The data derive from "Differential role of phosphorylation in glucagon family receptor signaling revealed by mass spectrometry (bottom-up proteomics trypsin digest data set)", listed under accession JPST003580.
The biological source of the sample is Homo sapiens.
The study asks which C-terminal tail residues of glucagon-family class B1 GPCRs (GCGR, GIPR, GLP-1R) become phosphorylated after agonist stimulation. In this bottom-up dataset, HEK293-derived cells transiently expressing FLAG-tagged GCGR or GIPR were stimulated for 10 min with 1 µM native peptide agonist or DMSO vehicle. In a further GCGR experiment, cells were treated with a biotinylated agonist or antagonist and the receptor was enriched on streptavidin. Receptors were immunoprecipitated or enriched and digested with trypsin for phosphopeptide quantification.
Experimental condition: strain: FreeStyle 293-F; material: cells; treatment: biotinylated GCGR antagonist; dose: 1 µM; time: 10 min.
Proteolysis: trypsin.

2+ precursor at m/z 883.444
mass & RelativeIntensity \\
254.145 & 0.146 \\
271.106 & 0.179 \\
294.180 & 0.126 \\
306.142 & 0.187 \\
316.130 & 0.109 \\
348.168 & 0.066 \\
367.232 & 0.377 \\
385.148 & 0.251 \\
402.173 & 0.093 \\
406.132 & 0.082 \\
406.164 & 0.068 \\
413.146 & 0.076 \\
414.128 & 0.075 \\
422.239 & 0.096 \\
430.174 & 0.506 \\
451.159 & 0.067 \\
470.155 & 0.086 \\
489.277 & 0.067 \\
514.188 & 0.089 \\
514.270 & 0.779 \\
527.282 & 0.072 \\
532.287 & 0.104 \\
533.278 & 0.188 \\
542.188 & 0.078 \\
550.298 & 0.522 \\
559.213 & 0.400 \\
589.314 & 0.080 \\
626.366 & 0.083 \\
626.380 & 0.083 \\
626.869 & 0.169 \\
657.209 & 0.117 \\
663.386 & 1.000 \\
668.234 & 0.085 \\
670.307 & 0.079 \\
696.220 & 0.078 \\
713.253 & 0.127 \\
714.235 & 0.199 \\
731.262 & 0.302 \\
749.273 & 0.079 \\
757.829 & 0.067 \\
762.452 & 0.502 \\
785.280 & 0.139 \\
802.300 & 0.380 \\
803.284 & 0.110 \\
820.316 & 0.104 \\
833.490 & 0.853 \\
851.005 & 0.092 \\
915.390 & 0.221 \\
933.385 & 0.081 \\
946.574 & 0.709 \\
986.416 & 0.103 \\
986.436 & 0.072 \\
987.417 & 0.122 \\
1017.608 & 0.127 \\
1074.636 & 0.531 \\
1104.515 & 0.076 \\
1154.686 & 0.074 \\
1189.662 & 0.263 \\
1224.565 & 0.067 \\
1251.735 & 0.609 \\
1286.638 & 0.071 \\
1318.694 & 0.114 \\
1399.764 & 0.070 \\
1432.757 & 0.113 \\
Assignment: E[Carbamidomethyl]FNEDGALAVLQQFK, 0.35 or [Carbamidomethyl]-EFNEDGALAVLQQFK, 0.10 or none of these, 0.55
These differ only in where the modification sits.
Measured neutral mass: 1764.873 Da
Labelled peaks for the leading candidate: y2 (294.18); a2 (306.14); b2-H2O (316.13); y3 (422.24); b3-H2O (430.17); y4-H2O (532.29); y4-NH3 (533.28); y4 (550.30); b4-H2O (559.21); y5 (663.39); b6-H2O (731.26); b6 (749.27); y6 (762.45); b7-H2O (802.30); b7-NH3 (803.28); b7 (820.32); y7 (833.49); b8-H2O (915.39); b8 (933.39); y8 (946.57); b9-H2O (986.42); b9-NH3 (987.42); y9 (1017.61); y10 (1074.64); y11 (1189.66); y12 (1318.69); y13 (1432.76)